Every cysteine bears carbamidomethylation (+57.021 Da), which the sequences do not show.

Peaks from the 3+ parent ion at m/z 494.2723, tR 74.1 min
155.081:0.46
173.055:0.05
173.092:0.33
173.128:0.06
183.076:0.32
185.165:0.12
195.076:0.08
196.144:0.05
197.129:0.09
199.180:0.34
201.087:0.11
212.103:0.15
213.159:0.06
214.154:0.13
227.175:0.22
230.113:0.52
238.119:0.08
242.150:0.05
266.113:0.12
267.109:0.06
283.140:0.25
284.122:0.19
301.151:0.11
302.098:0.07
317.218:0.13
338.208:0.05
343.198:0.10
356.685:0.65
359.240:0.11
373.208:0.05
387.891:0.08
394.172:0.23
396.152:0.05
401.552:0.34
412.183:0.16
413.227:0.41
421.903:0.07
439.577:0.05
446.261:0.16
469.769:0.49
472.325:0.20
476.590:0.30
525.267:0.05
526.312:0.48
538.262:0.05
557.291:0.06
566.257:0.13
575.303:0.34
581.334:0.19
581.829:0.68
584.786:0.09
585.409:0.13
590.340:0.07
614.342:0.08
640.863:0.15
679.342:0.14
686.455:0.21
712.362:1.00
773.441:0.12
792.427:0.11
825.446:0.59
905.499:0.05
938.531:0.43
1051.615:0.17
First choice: EATQILIHEEGIK (confidence 99%)
Modified residues: none; Calculated mass: 1479.7933 Da; Explained intensity: 71%; Bonds covered: 9 of 12; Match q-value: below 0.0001; Species: Aquifex aeolicus; Observed mass: 1479.795 Da
Fragment ions:
ion	m/z
a2	173.092
b2-H2O	183.076
int(IL-CO)	199.180
b2	201.087
int(TQ-H2O)	212.103
int(QI-CO)	214.154
int(IL)	227.175
int(TQ)	230.113
int(QI)	242.150
int(HE)	267.109
int(ATQ-H2O)	283.140
b3-H2O	284.122
int(ATQ)	301.151
y3	317.218
int(TQI)	343.198
y6++	356.685
int(HEE)	396.152
b4-H2O	412.183
y7++	413.227
y4	446.261
y8++	469.769
b5-H2O	525.267
y9++	526.312
y5-H2O	557.291
y5	575.303
y10-H2O++	581.334
y10-NH3++	581.829
y10++	590.340
y11++	640.863
y6	712.362
y7	825.446
y8	938.531
y9	1051.615

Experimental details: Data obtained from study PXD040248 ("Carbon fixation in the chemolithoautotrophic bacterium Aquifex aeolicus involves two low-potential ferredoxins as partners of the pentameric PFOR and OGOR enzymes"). Taxon: Aquifex aeolicus. The sample: strain: VF5; material: cells; medium: SME mineral medium with thiosulfate under H2/CO2; time: late exponential phase; extract: total protein extract (5% SDS), S-Trap digestion. Digestion protease: trypsin. Mass spectrometer Q Exactive, fragmentation HCD.